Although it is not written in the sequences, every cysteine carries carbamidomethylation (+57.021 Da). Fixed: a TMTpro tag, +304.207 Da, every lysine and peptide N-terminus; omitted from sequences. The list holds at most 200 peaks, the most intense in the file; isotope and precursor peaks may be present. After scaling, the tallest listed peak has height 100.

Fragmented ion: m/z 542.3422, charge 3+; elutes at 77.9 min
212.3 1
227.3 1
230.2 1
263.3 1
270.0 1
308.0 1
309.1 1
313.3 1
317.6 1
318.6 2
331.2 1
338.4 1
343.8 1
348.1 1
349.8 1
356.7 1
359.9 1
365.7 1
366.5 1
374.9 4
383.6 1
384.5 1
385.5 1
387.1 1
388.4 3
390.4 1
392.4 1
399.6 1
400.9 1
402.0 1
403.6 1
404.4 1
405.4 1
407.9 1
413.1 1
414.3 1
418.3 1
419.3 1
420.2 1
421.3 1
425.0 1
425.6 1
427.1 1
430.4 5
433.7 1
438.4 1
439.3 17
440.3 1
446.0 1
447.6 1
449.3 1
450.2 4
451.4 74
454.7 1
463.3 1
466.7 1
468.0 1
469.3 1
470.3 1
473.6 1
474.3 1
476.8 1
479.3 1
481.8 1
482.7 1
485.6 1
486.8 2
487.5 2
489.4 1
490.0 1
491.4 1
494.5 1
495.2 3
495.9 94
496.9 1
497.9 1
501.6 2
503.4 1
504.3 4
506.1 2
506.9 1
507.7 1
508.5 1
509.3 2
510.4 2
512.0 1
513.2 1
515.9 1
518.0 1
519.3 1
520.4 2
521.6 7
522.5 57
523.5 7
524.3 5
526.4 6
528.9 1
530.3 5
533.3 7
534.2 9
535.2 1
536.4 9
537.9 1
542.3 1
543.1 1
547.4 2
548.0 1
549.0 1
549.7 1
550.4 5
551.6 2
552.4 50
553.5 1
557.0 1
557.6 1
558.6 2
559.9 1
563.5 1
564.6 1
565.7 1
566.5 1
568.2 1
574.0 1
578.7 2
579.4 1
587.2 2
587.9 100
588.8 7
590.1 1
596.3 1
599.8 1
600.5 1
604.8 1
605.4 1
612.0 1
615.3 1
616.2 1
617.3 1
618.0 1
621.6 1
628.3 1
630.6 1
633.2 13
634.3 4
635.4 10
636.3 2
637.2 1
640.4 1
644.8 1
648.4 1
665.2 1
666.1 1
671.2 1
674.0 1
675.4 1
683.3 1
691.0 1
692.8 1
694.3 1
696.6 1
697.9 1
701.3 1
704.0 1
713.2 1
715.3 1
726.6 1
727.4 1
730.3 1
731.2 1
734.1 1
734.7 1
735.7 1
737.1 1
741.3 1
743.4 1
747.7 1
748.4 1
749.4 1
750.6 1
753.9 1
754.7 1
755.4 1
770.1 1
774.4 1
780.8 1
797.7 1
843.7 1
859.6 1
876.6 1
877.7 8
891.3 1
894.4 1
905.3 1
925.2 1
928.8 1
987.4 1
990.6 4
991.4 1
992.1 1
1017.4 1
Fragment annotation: 451.4 y1, 522.5 y2, 635.4 y3, 374.9 y4^2, 877.7 b5, 990.6 b6, 495.9 b6^2, 552.4 b7^2, 587.9 b8^2, 536.4 prec-18^3, 523.5 y2 isotope, 636.3 y3 isotope, 991.4 b6 isotope
Top hit: LETTQLLAK
Confidence: 0.99
Formula: C61[13C]14H131N13[15N]4O21
Explained intensity: 67%
Cleavages seen: 4 of 8
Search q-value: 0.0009
Residues the ladder does not order: L1-Q5

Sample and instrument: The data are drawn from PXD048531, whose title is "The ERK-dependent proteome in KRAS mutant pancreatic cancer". The material is from Homo sapiens. Sample details: material: cultured cells; health: pancreatic ductal adenocarcinoma (KRAS mutant); extract: total peptides (global proteome); multiplexed conditions: SCH772984 1 uM vs vehicle (DMSO), 1 h and 24 h; fraction: 16. Protease used: trypsin. The fragmentation method was CID, and the measurements were made on Orbitrap Fusion Lumos. Fragment tolerance: 0.5 m/z.